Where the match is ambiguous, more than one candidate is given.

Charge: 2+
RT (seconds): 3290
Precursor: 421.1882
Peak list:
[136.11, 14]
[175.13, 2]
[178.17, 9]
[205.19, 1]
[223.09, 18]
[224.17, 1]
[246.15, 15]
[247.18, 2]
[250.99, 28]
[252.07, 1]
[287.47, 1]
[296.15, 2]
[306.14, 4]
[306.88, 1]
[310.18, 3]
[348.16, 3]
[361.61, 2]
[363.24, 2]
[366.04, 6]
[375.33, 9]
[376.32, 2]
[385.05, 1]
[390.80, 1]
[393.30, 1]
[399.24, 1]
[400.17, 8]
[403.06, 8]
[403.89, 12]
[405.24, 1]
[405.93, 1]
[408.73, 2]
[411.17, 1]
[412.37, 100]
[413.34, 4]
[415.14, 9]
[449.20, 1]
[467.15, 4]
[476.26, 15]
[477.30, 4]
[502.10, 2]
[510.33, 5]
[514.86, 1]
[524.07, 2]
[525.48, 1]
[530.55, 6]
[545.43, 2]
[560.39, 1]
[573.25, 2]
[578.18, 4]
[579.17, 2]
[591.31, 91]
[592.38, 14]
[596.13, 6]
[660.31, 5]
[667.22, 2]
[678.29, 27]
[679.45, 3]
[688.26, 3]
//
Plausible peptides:
1) YSDTEAR - 99%
Theoretical neutral mass: 840.3614 Da | Error: +0.6 ppm | Matched intensity: 75% | Bond coverage: 6 of 6 | From protein: Putative endopeptidase (SAMN02745229_03745, A0A1M6EM26) | Position in protein: 122-128 | Precursor neutral mass: 840.362 Da | Peptide ends: one end was not made by the enzyme
Peak assignments:
175.13,y1
223.09,a2
246.15,y2
250.99,b2
348.16,b3-H2O
366.04,b3
375.33,y3
376.32,y3 M+1
412.37,p-H2O²⁺
467.15,b4
476.26,y4
477.30,y4 M+1
578.18,b5-H2O
579.17,b5-H2O M+1
591.31,y5
592.38,y5 M+1
596.13,b5
660.31,y6-H2O
667.22,b6
678.29,y6
679.45,y6 M+1

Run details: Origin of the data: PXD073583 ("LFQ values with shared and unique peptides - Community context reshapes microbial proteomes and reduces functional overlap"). Synthetic consortia of gut-derived bacteria were grown as single cultures, pairwise cultures and four-member communities in YCFA medium with wheat straw fiber or fructose as the carbon source. Proteomes of cell pellets and supernatants were profiled to test how community partners, versus carbon source, shape each species' protein abundance and functional overlap. Experimental condition: medium: YCFA medium. Proteins were subjected to digestion with trypsin. The fragmentation method was CID. Fragments were measured at unit resolution, so match them within 0.5 m/z.